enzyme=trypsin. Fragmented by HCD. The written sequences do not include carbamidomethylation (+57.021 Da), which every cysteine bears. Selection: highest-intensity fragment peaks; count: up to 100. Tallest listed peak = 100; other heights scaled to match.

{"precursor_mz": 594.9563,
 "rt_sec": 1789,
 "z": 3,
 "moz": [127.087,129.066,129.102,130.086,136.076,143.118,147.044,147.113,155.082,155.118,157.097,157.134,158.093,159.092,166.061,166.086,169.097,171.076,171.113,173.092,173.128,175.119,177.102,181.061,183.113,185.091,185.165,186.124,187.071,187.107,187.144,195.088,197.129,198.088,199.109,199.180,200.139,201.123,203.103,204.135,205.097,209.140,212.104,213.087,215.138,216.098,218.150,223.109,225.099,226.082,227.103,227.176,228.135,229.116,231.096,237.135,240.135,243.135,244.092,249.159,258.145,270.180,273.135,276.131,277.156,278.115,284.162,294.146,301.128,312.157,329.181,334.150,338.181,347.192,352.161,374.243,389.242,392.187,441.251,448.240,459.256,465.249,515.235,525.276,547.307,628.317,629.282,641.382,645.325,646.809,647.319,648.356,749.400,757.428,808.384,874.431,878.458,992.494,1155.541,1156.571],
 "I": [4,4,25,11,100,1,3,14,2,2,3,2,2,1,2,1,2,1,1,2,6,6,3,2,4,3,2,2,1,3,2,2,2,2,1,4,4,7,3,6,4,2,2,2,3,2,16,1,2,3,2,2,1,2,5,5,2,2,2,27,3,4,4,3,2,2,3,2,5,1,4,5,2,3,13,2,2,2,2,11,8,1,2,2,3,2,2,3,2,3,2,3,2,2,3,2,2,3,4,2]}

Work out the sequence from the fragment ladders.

Precursor: m/z 594.9563; charge: 3+; neutral mass: 1781.847 Da.

Reading from the C-terminal end, the y series starts at water plus a proton (19.018):
y1 147.113: +128.095 = K
y2 218.150: +71.037 = A
y3 347.192: +129.042 = E
y4 448.240: +101.048 = T
y5 547.307: +99.067 = V
y6 648.356: +101.049 = T
y7 749.400: +101.044 = T
y8 878.458: +129.058 = E
y9 992.494: +114.036 = N
y10 1155.541: +163.047 = Y
Remainder from the last y ion to MH+: 627.31 = a stretch that the mass alone does not identify

Reading the b ions from the N-terminus, with a proton (1.007) as the start:
b2 277.156: +276.149 = a gap that fits L/I + Y (order open)
b3 392.187: +115.031 = D
b5 628.317: +236.130 = a gap that fits H + V (order open)

From these steps alone: (276.149 Da)D(236.130 Da)YNETTVTEAK.

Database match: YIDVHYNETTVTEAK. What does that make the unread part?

YI weighs 276.147, for the gap of 276.149.
VH weighs 236.127, for the gap of 236.130.
The whole peptide comes to 1781.847 Da, against 1781.847 measured.

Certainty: 99%
Fragment matches: imm Y (136.076), a2 (249.159), y1-18 (129.102), y2 (218.150), y1 (147.113), int DVH (352.161), y1-17 (130.086), y4 (448.240), y2-17 (201.123), int ET (231.096), int HY (301.128), int VH (237.135), int HY-28 (273.135), y3-18 (329.181), y2-18 (200.139), y10 (1155.541), y9 (992.494), y6 (648.356), y5 (547.307), y11^2 (646.809), y3 (347.192), int TT (203.103), int NE-18 (226.082), int TT-18 (185.091), b2 (277.156), int NE (244.092), int NE-28 (216.098), int ET-18 (213.087), y7 (749.400), b5 (628.317), int ID (229.116), int YN (278.115), int VH-28 (209.140), y8 (878.458), b3 (392.187), int IDVH (465.249)